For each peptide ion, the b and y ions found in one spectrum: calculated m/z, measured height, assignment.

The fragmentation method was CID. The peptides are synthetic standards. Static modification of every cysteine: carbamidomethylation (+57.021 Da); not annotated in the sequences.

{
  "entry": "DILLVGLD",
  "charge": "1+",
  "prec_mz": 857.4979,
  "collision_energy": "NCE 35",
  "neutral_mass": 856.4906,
  "mz_values": [342.202, 403.219, 455.286, 516.303, 554.355, 611.376, 629.387, 724.460, 742.471],
  "intensity_values": [7, 6, 14, 7, 32, 20, 6, 100, 3],
  "label": ["b3", "y4", "b4", "y5", "b5", "b6", "y6", "b7", "y7"]
}

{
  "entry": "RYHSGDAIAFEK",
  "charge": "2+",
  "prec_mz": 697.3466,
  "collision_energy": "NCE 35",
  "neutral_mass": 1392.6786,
  "mz_values": [276.155, 320.172, 358.659, 394.178, 397.208, 423.224, 450.720, 457.231, 486.238, 494.261, 537.764, 544.263, 559.773, 601.284, 607.345, 619.296, 624.294, 678.382, 716.311, 787.348, 793.409, 850.430, 900.432, 937.463, 971.469, 1074.521, 1118.538, 1237.585, 1247.580],
  "intensity_values": [17, 6, 9, 39, 4, 43, 41, 7, 93, 56, 4, 6, 41, 6, 17, 11, 57, 94, 93, 31, 4, 6, 87, 11, 100, 11, 69, 7, 57],
  "label": ["y2", "b2", "b6++", "b7++", "y7++", "y3", "b8++", "b3", "b9++", "y4", "y10++", "b4", "b10++", "b5", "y5", "y11++", "b11++", "y6", "b6", "b7", "y7", "y8", "b8", "y9", "b9", "y10", "b10", "y11", "b11"]
}

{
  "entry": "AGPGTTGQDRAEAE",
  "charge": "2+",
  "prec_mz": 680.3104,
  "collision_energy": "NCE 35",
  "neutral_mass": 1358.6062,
  "mz_values": [219.098, 348.140, 384.188, 419.177, 471.225, 485.235, 488.720, 506.744, 542.257, 567.755, 571.265, 575.278, 606.784, 616.281, 644.792, 670.315, 690.305, 785.342, 818.364, 875.385, 941.444, 976.433, 1012.481, 1141.523, 1212.560],
  "intensity_values": [12, 4, 2, 6, 4, 26, 1, 4, 3, 9, 68, 18, 100, 6, 8, 5, 14, 6, 10, 59, 8, 11, 14, 22, 3],
  "label": ["y2", "y3", "b5", "y4", "b10++", "b6", "y9++", "b11++", "b7", "y11++", "b12++", "y5", "b13++", "y12++", "y13++", "b8", "y6", "b9", "y7", "y8", "b10", "y9", "b11", "b12", "b13"]
}

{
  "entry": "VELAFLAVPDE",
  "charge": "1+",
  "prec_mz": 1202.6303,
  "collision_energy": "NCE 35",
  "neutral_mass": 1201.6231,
  "mz_values": [560.308, 673.392, 744.429, 843.497, 1055.577],
  "intensity_values": [1, 4, 25, 100, 1],
  "label": ["b5", "b6", "b7", "b8", "b10"]
}